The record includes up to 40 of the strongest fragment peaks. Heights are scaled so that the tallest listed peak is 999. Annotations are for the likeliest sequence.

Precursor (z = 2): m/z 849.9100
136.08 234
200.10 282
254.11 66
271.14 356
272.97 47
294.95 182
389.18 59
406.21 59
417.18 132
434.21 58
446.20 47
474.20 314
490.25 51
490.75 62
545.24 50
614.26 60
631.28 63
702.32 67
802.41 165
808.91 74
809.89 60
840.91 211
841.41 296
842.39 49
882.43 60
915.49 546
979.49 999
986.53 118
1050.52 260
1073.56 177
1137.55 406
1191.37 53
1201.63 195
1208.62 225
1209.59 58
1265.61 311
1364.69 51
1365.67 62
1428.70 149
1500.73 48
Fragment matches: y8 = 882.43, y9 = 979.49, y9^2+ = 490.25, y10 = 1050.52, y11 = 1137.55, y12 = 1208.62, y13 = 1265.61, y14 = 1428.70, b2 = 200.10, b3 = 271.14, b4 = 434.21, y9-CH4SO = 915.49, y10-CH4SO = 986.53, y11-CH4SO = 1073.56, y13-CH4SO = 1201.63, y14-CH4SO = 1364.69, b3-NH3 = 254.11, b4-NH3 = 417.18, b5-NH3 = 474.20, b6-NH3 = 545.24, b7-H2O = 631.28, b8-H2O = 702.32, a4 = 406.21, parent-H2O^2+ = 840.91, immonium Y = 136.08, y9^2+ M+1 = 490.75, parent-H2O^2+ M+1 = 841.41
ID: QAAYGASAPSM(ox)TSATLR
Reliability: secure
Mods: oxidation on M11
Precursor mass error: +0.7 ppm
Share of listed intensity explained: 86%
Backbone bonds with an ion: 8 of 16
Species: Homo sapiens
Order not fixed by the main ion series: Q1-A2, S10-R17

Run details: Sample source (organism): Homo sapiens. Fragmented using HCD.